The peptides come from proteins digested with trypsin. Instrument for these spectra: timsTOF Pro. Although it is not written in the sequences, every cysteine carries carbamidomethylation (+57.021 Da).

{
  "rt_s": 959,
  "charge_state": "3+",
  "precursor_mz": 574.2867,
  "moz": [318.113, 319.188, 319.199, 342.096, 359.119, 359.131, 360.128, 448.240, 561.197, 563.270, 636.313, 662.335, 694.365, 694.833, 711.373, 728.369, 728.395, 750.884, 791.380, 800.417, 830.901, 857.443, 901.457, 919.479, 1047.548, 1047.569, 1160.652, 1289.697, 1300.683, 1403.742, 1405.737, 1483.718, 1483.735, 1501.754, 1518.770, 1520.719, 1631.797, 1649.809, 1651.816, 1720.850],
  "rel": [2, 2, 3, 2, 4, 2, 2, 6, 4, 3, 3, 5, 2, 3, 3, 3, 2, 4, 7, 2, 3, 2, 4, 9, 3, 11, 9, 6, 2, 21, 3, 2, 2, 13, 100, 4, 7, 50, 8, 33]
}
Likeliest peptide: AMDNQ(+0.98)IKKEVDEATK (likely) / AMDN(+0.98)QIKKEVDEATK (long shot)
Measured neutral mass: 1719.838 Da
Peaks accounted for under the best match: 319.199 [y3]; 448.240 [y4]; 563.270 [y5]; 662.335 [y6]; 791.380 [y7]; 919.479 [y8]; 1047.569 [y9]; 1160.652 [y10]; 1289.697 [y11]; 1403.742 [y12]; 1518.770 [y13]; 1649.809 [y14]; 318.113 [b3]; 561.197 [b5]; 901.457 [y8-H2O]; 1501.754 [y13-NH3]; 750.884 [y13-H2O^2]; 1631.797 [y14-H2O]; 1720.850 [parent]; 359.119 [int. DNQ(+0.98)]